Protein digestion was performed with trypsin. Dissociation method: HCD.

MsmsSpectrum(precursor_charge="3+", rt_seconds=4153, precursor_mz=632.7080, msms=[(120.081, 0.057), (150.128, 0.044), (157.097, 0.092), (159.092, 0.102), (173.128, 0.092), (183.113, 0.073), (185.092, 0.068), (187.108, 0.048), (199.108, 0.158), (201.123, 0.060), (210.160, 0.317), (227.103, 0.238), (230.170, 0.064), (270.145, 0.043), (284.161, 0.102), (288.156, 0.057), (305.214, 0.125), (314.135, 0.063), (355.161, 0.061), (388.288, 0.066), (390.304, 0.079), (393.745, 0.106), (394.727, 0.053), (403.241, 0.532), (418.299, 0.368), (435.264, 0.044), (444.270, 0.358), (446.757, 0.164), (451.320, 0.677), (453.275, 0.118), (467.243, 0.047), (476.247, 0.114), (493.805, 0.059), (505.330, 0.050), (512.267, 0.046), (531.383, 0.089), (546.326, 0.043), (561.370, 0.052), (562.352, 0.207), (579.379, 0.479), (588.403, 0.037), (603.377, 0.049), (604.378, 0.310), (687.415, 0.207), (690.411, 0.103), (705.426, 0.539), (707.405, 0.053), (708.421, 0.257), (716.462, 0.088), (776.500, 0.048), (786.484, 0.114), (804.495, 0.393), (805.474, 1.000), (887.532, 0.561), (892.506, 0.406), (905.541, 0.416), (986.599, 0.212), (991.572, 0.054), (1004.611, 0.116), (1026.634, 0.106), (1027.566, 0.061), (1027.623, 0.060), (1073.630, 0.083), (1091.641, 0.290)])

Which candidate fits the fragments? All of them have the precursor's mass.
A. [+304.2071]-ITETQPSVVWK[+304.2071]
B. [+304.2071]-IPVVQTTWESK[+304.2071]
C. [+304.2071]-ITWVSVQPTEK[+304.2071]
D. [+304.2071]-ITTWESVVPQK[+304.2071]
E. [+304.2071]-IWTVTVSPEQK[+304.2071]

E, [+304.2071]-IWTVTVSPEQK[+304.2071]. Matched b and y ions by option: 2 for A, 2 for B, 4 for C, 3 for D and 15 for E.

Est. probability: 99%
Peak labels:
  451.320 y1
  579.379 y2
  708.421 y3
  805.474 y4
  403.241 y4++
  892.506 y5
  446.757 y5++
  991.572 y6
  418.299 b1
  604.378 b2
  705.426 b3
  804.495 b4
  905.541 b5
  1004.611 b6
  1091.641 b7
  561.370 y2-H2O
  562.352 y2-NH3
  690.411 y3-H2O
  394.727 y4-NH3++
  687.415 b3-H2O
  786.484 b4-H2O
  887.532 b5-H2O
  986.599 b6-H2O
  1073.630 b7-H2O
  390.304 a1
  776.500 a4
  157.097 int SP-CO
  173.128 int TV-CO
  183.113 int TV-H2O
  185.092 int SP
  187.108 int VS
  199.108 int PE-CO
  201.123 int TV
  227.103 int PE
  270.145 int TVS-H2O
  284.161 int VSP
  288.156 int TVS
  314.135 int SPE
  355.161 int PEQ
  159.092 immonium W
  305.214 cleaved tag